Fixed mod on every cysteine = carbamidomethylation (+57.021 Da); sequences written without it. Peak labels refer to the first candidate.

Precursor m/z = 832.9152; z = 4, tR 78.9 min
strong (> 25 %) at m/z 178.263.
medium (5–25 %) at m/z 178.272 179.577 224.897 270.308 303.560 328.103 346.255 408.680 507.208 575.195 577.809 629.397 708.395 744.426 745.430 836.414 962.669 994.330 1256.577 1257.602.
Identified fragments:
* 1256.577 = b11
* 744.426 = y7
* 629.397 = y6
* 1257.602 = b22^2
Candidate: KKEPVEDDESVPENVLNFDDLTADALANLK (60%)
Measured neutral mass: 3327.632 Da

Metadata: Sample conditions: organism: Papio (baboon). Protein digestion was performed with trypsin. MS/MS on Orbitrap Fusion Lumos, fragmentation by HCD.